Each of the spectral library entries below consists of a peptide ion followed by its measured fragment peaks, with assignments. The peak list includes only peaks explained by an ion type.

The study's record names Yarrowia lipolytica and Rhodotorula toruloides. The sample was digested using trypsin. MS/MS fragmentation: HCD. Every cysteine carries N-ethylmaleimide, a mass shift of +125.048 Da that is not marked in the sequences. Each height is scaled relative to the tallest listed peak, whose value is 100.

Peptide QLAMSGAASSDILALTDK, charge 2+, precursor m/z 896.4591
214.1543	23 (a2)
242.1501	34 (b2)
313.1879	41 (b3)
363.1881	15 (y3)
427.1993	11 (b4-NH3)
476.2733	14 (y4)
547.3057	17 (y5)
571.2542	13 (b6-NH3)
659.3083	11 (b7)
773.4798	11 (y7)
887.4625	100 (prec-H2O^2+)
975.5411	26 (y9)
1062.5798	39 (y10)
1133.6198	51 (y11)
1204.6526	17 (y12)
1261.6755	49 (y13)
1348.7114	76 (y14)
1479.7487	37 (y15)
1550.7974	34 (y16)
Match probability: 0.99

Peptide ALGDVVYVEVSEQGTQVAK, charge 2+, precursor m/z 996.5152
147.1115	6 (y1)
157.1324	8 (a2)
185.1276	6 (b2)
218.1485	12 (y2)
263.1369	6 (int(VY))
272.1227	6 (int(GDV))
286.1394	8 (int(LGD))
317.2146	4 (y3)
357.1758	26 (b4)
371.1917	7 (int(GDVV))
385.2069	8 (int(LGDV))
428.2488	20 (y4-NH3)
438.2342	9 (b5-H2O)
445.2776	4 (y4)
456.2428	31 (b5)
527.3143	11 (a6)
537.3011	6 (b6-H2O)
546.3234	9 (y5)
555.3126	22 (b6)
603.3428	16 (y6)
718.3734	20 (b7)
731.4029	9 (y7)
817.4427	11 (b8)
860.4450	17 (y8)
946.4929	9 (b9)
947.4763	62 (y9)
1046.5450	37 (y10)
1157.5723	7 (y11-H2O)
1175.5854	74 (y11)
1274.6528	60 (y12)
1419.6997	5 (y13-H2O)
1437.7156	100 (y13)
1536.7795	40 (y14)
1635.8500	7 (y15)
Match probability: 0.99

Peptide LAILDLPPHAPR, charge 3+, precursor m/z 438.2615
110.0710	5 (Imm-H)
157.1332	45 (a2)
183.1486	4 (int(LP-CO))
185.1281	40 (b2)
199.1804	16 (int(IL-CO))
201.1229	12 (int(LD-CO))
211.1440	4 (int(LP))
227.1755	6 (int(IL))
229.1177	10 (int(LD))
240.6369	12 (y4^2+)
272.1707	6 (y2)
289.1636	16 (y5^2+)
298.2115	7 (b3)
337.6899	100 (y6^2+)
342.2018	28 (int(ILD))
394.2314	17 (y7^2+)
413.2390	6 (int(AILD))
451.7452	16 (y8^2+)
480.2670	8 (y4)
499.2841	3 (y9-H2O^2+)
508.2867	29 (y9^2+)
564.8301	9 (y10^2+)
577.3198	38 (y5)
674.3715	90 (y6)
787.4521	15 (y7)
902.4791	26 (y8)
1015.5585	12 (y9)
Match probability: 0.99

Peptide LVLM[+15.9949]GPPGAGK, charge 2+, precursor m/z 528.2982
129.1010	3 (y1-H2O)
130.0850	2 (y1-NH3)
147.1114	3 (y1)
185.1635	65 (a2)
204.1330	7 (y2)
213.1583	53 (b2)
261.1253	11 (int(LM[+15.9949]))
275.1701	2 (y3)
318.1465	4 (int(LM[+15.9949]G))
326.2422	15 (b3)
332.1923	3 (y4)
333.6811	4 (y8-CH4SO^2+)
360.1934	4 (int(VLM[+15.9949]))
365.6797	15 (y8^2+)
380.1909	3 (int(PPGAG))
390.2231	9 (y9-CH4SO^2+)
417.2162	2 (int(VLM[+15.9949]G))
422.2217	88 (y9^2+)
429.2441	7 (y5)
471.7558	7 (y10^2+)
473.2773	8 (b4)
496.2990	12 (prec-CH4SO^2+)
502.3057	2 (a5)
526.2968	26 (y6)
530.2976	3 (b5)
583.3179	100 (y7)
666.3549	10 (y8-CH4SO)
730.3532	53 (y8)
779.4382	17 (y9-CH4SO)
843.4366	80 (y9)
852.4623	2 (b9)
942.5048	6 (y10)
Match probability: 0.99